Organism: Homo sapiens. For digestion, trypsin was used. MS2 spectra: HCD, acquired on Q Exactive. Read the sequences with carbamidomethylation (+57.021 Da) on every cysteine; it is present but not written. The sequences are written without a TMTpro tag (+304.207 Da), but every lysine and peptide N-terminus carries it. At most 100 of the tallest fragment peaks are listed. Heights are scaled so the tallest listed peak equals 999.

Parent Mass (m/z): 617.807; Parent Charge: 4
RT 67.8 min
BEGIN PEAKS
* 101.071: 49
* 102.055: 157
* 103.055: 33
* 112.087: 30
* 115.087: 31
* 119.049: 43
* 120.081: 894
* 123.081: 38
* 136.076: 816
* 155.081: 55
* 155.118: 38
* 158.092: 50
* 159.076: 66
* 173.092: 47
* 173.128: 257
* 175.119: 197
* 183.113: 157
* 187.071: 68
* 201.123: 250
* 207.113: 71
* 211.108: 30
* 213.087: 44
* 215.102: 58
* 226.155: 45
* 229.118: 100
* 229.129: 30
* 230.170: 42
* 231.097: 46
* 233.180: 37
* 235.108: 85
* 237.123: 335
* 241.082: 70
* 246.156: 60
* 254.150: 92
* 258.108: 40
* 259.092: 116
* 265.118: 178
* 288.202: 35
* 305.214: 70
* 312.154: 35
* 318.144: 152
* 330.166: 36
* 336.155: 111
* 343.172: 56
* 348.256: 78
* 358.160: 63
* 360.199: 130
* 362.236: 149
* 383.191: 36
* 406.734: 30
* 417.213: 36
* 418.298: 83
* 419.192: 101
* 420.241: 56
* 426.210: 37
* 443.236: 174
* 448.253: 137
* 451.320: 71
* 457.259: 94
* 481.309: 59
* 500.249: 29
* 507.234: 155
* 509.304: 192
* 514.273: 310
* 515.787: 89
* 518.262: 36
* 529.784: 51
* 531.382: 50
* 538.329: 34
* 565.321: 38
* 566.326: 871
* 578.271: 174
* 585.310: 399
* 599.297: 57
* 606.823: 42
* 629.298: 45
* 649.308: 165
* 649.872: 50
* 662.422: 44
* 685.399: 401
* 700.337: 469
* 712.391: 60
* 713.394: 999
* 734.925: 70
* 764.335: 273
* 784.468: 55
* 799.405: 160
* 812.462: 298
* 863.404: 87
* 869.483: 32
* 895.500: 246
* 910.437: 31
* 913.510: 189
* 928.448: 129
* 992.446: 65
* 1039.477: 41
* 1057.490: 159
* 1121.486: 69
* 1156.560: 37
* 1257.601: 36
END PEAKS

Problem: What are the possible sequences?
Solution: GFGFVTYATVEEVDAAM(+15.99)NAR
P(correct): 99%
Close rivals: none

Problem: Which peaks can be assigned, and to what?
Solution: 102.06 (immonium E) | 112.09 (immonium R-NH3) | 120.08 (immonium F) | 136.08 (immonium Y) | 155.08 (int. AT-H2O) | 158.09 (y1-NH3) | 159.08 (int. DA-CO) | 173.09 (int. AT) | 173.13 (int. VT-CO) | 175.12 (y1) | 183.11 (int. VT-H2O) | 187.07 (int. DA) | 201.12 (int. VT) | 207.11 (int. YA-CO) | 211.11 (int. VE-H2O) | 215.10 (int. VD) | 229.12 (int. VE) | 229.13 (y2-NH3) | 231.10 (int. EE-CO) | 235.11 (int. YA) | 237.12 (int. TY-CO) | 241.08 (int. EE-H2O) | 246.16 (y2) | 258.11 (int. DAA) | 259.09 (int. EE) | 265.12 (int. TY) | 305.21 (intact tag) | 312.15 (int. TVE-H2O) | 318.14 (int. TYA-H2O) | 330.17 (int. TVE) | 336.16 (int. TYA) | 343.17 (y3-NH3) | 358.16 (int. VEE) | 360.20 (y3) | 362.24 (b1) | 443.24 (y4-CH4SO) | 481.31 (a2) | 507.23 (y4) | 509.30 (b2) | 514.27 (y5-CH4SO) | 538.33 (a3) | 566.33 (b3) | 578.27 (y5) | 585.31 (y6-CH4SO) | 649.31 (y6) | 685.40 (a4) | 700.34 (y7-CH4SO) | 713.39 (b4) | 764.34 (y7) | 784.47 (a5) | 799.41 (y8-CH4SO) | 812.46 (b5) | 863.40 (y8) | 895.50 (b6-H2O) | 913.51 (b6) | 928.45 (y9-CH4SO) | 992.45 (y9) | 1057.49 (y10-CH4SO) | 1121.49 (y10) | 1156.56 (y11-CH4SO) | 1257.60 (y12-CH4SO)

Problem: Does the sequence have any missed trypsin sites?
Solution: Count: 0.

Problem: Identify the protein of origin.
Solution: Heterogeneous nuclear ribonucleoprotein A1 (HNRNPA1, P09651), residues 56 to 75; it is shared, with other genes numbering 1.

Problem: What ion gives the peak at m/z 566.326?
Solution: The ion observed at m/z 566.326 is b3. It represents the first 3 residues (GFG), charge 1+.

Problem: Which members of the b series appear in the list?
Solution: b1, b2, b3, b4, b5 and b6.